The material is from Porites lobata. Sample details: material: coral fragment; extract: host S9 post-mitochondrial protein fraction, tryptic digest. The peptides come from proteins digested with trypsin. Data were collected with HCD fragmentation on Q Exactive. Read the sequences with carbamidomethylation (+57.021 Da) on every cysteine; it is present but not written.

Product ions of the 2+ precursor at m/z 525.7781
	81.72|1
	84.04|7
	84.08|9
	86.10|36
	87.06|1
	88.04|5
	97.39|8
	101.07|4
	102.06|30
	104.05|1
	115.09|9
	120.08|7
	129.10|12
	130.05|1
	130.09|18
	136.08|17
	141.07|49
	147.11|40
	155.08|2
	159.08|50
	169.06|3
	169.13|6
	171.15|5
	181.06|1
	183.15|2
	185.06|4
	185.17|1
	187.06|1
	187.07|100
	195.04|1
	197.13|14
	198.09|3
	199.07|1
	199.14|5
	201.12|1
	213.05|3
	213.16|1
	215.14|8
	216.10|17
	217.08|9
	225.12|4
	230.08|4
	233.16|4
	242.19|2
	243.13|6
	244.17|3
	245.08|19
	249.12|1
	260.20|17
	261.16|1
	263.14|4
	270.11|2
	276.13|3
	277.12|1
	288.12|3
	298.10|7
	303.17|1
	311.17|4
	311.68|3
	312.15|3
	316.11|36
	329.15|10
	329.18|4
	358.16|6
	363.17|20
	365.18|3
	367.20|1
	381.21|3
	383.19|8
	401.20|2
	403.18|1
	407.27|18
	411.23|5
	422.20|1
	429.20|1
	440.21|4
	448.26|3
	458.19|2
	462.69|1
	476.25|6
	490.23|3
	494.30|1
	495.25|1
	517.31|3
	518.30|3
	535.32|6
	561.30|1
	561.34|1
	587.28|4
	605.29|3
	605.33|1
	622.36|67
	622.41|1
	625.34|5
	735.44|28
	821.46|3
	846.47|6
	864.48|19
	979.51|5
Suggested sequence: ADELSQFIK (secure, 99%)
Theoretical neutral mass: 1049.5393 Da; Precursor error: +2.2 ppm; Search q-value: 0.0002; Measured neutral mass: 1049.542 Da; Order not fixed by the main ion series: none
Annotation: imm E-H2O (84.04) | imm K-NH3 (84.08) | imm L/I (86.10) | imm D (88.04) | imm Q (101.07) | imm E (102.06) | imm F (120.08) | y1-H2O (129.10) | y1-NH3 (130.09) | y1 (147.11) | a2 (159.08) | b2-H2O (169.06) | b2 (187.07) | int SQ-H2O (198.09) | int LS (201.12) | int EL-CO (215.14) | int SQ (216.10) | int DE-CO (217.08) | int EL-H2O (225.12) | int FI-CO (233.16) | y2-H2O (242.19) | int EL (243.13) | int DE (245.08) | y2 (260.20) | int FI (261.16) | int QF (276.13) | a3 (288.12) | b3-H2O (298.10) | y5-NH3^2+ (303.17) | int LSQ-H2O (311.17) | y5^2+ (311.68) | b3 (316.11) | int LSQ (329.18) | int DEL (358.16) | int SQF (363.17) | a4 (401.20) | y3 (407.27) | b4 (429.20) | int LSQF (476.25) | y4-H2O (517.31) | y4-NH3 (518.30) | y4 (535.32) | y5-NH3 (605.33) | y5 (622.36) | y6 (735.44) | y7-H2O (846.47) | y7 (864.48) | y8 (979.51)